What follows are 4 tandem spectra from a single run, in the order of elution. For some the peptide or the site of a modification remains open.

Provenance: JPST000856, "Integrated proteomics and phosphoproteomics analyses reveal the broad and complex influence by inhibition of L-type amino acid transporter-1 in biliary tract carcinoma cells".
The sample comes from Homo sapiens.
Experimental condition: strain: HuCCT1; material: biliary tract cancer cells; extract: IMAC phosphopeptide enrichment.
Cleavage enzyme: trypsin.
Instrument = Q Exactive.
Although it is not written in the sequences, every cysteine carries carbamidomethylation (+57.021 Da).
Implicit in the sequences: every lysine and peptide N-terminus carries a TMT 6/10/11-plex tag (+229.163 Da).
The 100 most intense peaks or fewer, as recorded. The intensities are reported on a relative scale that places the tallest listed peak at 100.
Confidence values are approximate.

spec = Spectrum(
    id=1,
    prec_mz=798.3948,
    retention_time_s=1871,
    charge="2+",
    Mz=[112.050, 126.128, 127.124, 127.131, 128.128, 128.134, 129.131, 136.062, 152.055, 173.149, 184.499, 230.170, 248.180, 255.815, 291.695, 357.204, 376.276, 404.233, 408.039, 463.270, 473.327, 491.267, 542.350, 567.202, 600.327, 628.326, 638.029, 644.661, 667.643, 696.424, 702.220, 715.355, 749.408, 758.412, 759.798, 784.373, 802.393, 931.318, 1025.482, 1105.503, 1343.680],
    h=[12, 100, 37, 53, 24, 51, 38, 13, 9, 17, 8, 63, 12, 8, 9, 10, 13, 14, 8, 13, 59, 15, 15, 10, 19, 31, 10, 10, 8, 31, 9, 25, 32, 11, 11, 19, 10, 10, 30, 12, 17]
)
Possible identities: {"SSSHSSPGS(ph)PK": "almost certain, 99%"}
Interpreted peaks: 126.13 -> tag reporter, 127.12 -> tag reporter, 127.13 -> tag reporter, 128.13 -> tag reporter, 128.13 -> tag reporter, 129.13 -> tag reporter, 230.17 -> whole tag, 376.28 -> y(1), 404.23 -> b(2), 463.27 -> a(3), 473.33 -> y(2), 491.27 -> b(3), 542.35 -> y(3)-H3PO4, 600.33 -> a(4), 628.33 -> b(4), 696.42 -> y(5)-H3PO4, 715.36 -> b(5), 749.41 -> prec-H3PO4(2+), 784.37 -> b(6)-H2O, 802.39 -> b(6), 1025.48 -> b(9)-H3PO4

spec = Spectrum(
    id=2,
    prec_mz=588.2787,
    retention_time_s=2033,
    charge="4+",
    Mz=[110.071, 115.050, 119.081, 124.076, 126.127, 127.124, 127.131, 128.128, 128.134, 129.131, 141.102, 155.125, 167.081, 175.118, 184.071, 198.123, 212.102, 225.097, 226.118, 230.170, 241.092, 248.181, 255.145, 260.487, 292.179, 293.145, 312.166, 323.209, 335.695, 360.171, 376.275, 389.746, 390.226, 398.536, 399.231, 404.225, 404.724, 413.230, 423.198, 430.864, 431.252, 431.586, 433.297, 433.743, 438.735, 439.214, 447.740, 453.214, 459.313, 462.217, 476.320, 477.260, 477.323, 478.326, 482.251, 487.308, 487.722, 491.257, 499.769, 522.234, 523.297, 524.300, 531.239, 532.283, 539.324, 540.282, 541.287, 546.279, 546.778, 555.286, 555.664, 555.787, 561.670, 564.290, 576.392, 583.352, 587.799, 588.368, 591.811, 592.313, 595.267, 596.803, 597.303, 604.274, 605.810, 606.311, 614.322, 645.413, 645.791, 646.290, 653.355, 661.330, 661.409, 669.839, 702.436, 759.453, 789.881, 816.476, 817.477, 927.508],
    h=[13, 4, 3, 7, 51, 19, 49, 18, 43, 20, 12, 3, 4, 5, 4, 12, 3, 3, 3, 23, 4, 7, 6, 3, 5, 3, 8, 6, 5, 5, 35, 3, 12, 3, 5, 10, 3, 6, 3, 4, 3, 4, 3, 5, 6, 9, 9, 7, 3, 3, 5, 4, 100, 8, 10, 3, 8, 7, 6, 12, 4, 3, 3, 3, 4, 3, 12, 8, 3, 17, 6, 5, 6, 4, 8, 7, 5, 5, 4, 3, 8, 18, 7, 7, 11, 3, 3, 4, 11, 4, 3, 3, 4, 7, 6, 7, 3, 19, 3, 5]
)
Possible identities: {"GRAS(ph)SHSSQTQGGGS(ph)VTK": "highly likely, 95%", "GRASS(ph)HSSQTQGGGS(ph)VTK": "less likely, 5%"}
Interpreted peaks for the first candidate: 110.07 -> H immonium, 115.05 -> int(GG), 126.13 -> tag reporter, 127.12 -> tag reporter, 127.13 -> tag reporter, 128.13 -> tag reporter, 128.13 -> tag reporter, 129.13 -> tag reporter, 225.10 -> int(SH), 230.17 -> whole tag, 292.18 -> b(4)-H3PO4(2+), 323.21 -> y(4)-H3PO4(2+), 335.70 -> b(5)-H3PO4(2+), 376.28 -> y(1), 404.23 -> b(6)-H3PO4(2+), 404.72 -> b(6)-H3PO4(2+) isotope, 447.74 -> b(7)-H3PO4(2+), 453.21 -> b(6)(2+), 459.31 -> y(2)-H2O, 477.32 -> y(2), 478.33 -> y(2) isotope, 487.72 -> b(7)-H2O(2+), 491.26 -> b(8)-H3PO4(2+), 523.30 -> y(9)-H3PO4(2+), 531.24 -> b(8)-H2O(2+), 555.29 -> b(9)-H3PO4(2+), 555.79 -> b(9)-H3PO4(2+) isotope, 576.39 -> y(3), 583.35 -> b(4)-H3PO4, 595.27 -> b(9)-H2O(2+), 604.27 -> b(9)(2+), 605.81 -> b(10)-H3PO4(2+), 606.31 -> b(10)-H3PO4(2+) isotope, 645.41 -> y(4)-H3PO4, 645.79 -> b(10)-H2O(2+), 646.29 -> b(10)-H2O(2+) isotope, 669.84 -> b(11)-H3PO4(2+), 702.44 -> y(5)-H3PO4, 759.45 -> y(6)-H3PO4, 816.48 -> y(7)-H3PO4, 817.48 -> y(7)-H3PO4 isotope

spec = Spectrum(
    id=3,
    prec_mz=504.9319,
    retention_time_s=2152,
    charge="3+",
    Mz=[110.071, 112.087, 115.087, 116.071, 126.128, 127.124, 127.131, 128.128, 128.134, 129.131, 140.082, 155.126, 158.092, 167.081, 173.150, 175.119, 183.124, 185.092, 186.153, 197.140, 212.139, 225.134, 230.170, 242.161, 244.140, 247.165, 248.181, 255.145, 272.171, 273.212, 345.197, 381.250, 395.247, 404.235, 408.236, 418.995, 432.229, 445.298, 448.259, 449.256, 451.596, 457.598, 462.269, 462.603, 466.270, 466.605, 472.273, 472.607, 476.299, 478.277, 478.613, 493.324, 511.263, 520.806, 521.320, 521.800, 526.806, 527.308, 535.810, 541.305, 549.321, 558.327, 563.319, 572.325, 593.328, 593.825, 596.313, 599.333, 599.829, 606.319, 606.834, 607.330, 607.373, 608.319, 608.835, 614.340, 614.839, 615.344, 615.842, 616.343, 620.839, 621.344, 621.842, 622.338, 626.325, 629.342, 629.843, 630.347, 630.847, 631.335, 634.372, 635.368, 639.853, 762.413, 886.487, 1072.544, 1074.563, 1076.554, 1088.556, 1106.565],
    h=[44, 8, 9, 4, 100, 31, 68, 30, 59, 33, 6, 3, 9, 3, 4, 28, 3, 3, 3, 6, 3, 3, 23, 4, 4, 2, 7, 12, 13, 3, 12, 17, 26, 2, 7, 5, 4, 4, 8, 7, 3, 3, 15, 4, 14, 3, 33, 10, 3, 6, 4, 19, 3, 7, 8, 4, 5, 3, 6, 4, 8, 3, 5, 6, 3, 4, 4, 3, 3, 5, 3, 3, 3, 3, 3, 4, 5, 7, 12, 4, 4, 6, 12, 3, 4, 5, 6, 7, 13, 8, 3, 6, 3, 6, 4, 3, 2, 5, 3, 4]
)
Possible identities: {"DSKPS(ph)STPR": "about even, 45%", "DSKPSST(ph)PR": "less likely, 25%", "DSKPSS(ph)TPR": "less likely, 25%"}
Interpreted peaks for the first candidate: 112.09 -> R-NH3 immonium, 126.13 -> tag reporter, 127.12 -> tag reporter, 127.13 -> tag reporter, 128.13 -> tag reporter, 128.13 -> tag reporter, 129.13 -> tag reporter, 158.09 -> y(1)-NH3, 175.12 -> y(1), 230.17 -> whole tag, 255.15 -> y(2)-NH3, 272.17 -> y(2), 345.20 -> b(1), 395.25 -> b(3)(2+), 404.24 -> a(2), 432.23 -> b(2), 472.27 -> prec-H3PO4(3+), 472.61 -> prec-H3PO4(3+) isotope, 521.80 -> b(6)-H3PO4(2+), 535.81 -> y(8)-H3PO4(2+), 572.33 -> b(7)-H3PO4(2+), 626.33 -> y(6)-H3PO4

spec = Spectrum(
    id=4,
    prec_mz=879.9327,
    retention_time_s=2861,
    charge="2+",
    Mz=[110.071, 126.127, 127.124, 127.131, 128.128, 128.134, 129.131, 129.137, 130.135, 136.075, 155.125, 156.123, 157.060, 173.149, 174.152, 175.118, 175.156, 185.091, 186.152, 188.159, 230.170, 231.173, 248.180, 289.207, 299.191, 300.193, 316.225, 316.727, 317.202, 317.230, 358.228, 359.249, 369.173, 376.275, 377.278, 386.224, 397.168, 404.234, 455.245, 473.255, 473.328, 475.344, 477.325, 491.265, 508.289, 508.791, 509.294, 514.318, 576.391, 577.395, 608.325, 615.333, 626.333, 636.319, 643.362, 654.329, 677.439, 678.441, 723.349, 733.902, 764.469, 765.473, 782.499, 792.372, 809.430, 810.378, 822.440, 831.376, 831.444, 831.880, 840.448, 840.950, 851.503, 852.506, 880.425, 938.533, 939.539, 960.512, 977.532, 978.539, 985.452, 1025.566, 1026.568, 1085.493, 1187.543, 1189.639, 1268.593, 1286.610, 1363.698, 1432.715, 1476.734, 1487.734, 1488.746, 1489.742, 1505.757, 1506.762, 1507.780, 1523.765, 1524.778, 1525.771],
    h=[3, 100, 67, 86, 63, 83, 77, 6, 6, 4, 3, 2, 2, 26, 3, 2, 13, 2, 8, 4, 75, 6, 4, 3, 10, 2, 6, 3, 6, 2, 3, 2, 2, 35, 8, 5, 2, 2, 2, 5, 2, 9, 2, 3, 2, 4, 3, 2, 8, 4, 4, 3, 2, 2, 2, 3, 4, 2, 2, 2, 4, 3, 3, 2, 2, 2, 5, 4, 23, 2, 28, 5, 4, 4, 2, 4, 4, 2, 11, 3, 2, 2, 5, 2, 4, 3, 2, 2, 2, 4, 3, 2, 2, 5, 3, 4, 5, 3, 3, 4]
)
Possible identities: {"SSSYS(ph)SSSTTVK": "about even, 40%", "SSS(ph)YSSSSTTVK": "less likely, 35%", "S(ph)SSYSSSSTTVK": "less likely, 20%"}
Interpreted peaks for the first candidate: 126.13 -> tag reporter, 127.12 -> tag reporter, 127.13 -> tag reporter, 128.13 -> tag reporter, 128.13 -> tag reporter, 129.13 -> tag reporter, 129.14 -> tag reporter, 130.14 -> tag reporter, 136.08 -> Y immonium, 230.17 -> whole tag, 231.17 -> whole tag isotope, 289.21 -> a(1), 317.20 -> b(1), 359.25 -> y(1)-NH3, 376.28 -> y(1), 377.28 -> y(1) isotope, 386.22 -> b(2)-H2O, 404.23 -> b(2), 473.26 -> b(3)-H2O, 475.34 -> y(2), 491.27 -> b(3), 576.39 -> y(3), 577.40 -> y(3) isotope, 626.33 -> a(4), 636.32 -> b(4)-H2O, 654.33 -> b(4), 677.44 -> y(4), 678.44 -> y(4) isotope, 723.35 -> b(5)-H3PO4, 764.47 -> y(5), 765.47 -> y(5) isotope, 810.38 -> b(6)-H3PO4, 851.50 -> y(6), 852.51 -> y(6) isotope, 938.53 -> y(7), 939.54 -> y(7) isotope, 1085.49 -> b(9)-H3PO4, 1268.59 -> y(9)